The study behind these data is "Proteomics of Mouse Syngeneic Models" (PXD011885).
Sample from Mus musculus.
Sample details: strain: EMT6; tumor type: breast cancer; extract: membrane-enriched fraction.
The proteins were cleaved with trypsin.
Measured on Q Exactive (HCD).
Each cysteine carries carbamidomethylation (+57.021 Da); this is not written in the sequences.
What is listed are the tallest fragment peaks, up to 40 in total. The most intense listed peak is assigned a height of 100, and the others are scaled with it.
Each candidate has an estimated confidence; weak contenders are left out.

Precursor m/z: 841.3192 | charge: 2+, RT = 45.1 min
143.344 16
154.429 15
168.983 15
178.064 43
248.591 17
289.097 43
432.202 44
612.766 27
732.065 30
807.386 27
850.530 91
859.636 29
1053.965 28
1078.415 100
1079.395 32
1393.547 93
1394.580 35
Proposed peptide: CQSDIDECAGNPCR - fairly high, 90%
Modified residues: only the fixed ones | Formula: C62H100N22O27S3 | Error: -3.1 ppm | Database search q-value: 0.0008 | Protein: FAT atypical cadherin 1 (Fat1, A0A1L1SQU7) | Location: 4149-4162 | Organism: Mus musculus | Observed mass: 1680.624 Da
Interpreted peaks:
- 432.20: y3
- 1078.42: y9
- 1393.55: y12
- 289.10: b2